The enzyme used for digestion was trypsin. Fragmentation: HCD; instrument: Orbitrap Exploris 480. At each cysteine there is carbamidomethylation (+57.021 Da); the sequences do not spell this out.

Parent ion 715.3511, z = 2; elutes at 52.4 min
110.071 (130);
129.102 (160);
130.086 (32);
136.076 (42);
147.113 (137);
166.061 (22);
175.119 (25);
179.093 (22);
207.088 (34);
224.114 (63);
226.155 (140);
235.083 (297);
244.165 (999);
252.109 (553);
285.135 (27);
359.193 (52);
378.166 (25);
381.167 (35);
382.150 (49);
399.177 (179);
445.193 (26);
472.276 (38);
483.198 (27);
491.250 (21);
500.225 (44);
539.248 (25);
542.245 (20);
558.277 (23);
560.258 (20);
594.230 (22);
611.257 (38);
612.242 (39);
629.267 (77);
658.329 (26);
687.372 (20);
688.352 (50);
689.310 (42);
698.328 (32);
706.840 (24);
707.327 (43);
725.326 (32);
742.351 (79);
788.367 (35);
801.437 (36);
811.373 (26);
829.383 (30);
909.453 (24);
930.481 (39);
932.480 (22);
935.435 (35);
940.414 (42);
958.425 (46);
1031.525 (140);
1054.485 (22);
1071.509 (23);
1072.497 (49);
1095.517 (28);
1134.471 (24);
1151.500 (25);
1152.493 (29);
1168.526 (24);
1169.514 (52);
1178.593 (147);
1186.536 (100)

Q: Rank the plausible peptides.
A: NHFTELSEIDPK
Match probability: 99%

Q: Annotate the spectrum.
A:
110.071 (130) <imm H>;
129.102 (160) <y_1-H2O>;
130.086 (32) <y_1-NH3>;
136.076 (42) <none>;
147.113 (137) <y_1>;
166.061 (22) <none>;
175.119 (25) <none>;
179.093 (22) <none>;
207.088 (34) <none>;
224.114 (63) <a_2>;
226.155 (140) <y_2-H2O>;
235.083 (297) <b_2-NH3>;
244.165 (999) <y_2>;
252.109 (553) <b_2>;
285.135 (27) <internal HF>;
359.193 (52) <y_3>;
378.166 (25) <internal FTE>;
381.167 (35) <b_3-H2O>;
382.150 (49) <b_3-NH3>;
399.177 (179) <b_3>;
445.193 (26) <internal SEID>;
472.276 (38) <y_4>;
483.198 (27) <b_4-NH3>;
491.250 (21) <internal FTEL>;
500.225 (44) <b_4>;
539.248 (25) <none>;
542.245 (20) <none>;
558.277 (23) <none>;
560.258 (20) <none>;
594.230 (22) <none>;
611.257 (38) <b_5-H2O>;
612.242 (39) <b_5-NH3>;
629.267 (77) <b_5>;
658.329 (26) <y_11++>;
687.372 (20) <none>;
688.352 (50) <y_6>;
689.310 (42) <none>;
698.328 (32) <none>;
706.840 (24) <precursor-NH3++>;
707.327 (43) <none>;
725.326 (32) <b_6-NH3>;
742.351 (79) <b_6>;
788.367 (35) <none>;
801.437 (36) <y_7>;
811.373 (26) <b_7-H2O>;
829.383 (30) <b_7>;
909.453 (24) <none>;
930.481 (39) <y_8>;
932.480 (22) <none>;
935.435 (35) <none>;
940.414 (42) <b_8-H2O>;
958.425 (46) <b_8>;
1031.525 (140) <y_9>;
1054.485 (22) <b_9-NH3>;
1071.509 (23) <b_9>;
1072.497 (49) <none>;
1095.517 (28) <none>;
1134.471 (24) <none>;
1151.500 (25) <none>;
1152.493 (29) <none>;
1168.526 (24) <b_10-H2O>;
1169.514 (52) <b_10-NH3>;
1178.593 (147) <y_10>;
1186.536 (100) <b_10>

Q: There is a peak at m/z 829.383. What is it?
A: m/z: 829.383 | Ion: b_7 | Description: the first 7 residues (NHFTELS), charge 1+

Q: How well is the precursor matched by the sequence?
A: Theory gives m/z 715.3515; the error is then -0.6 ppm.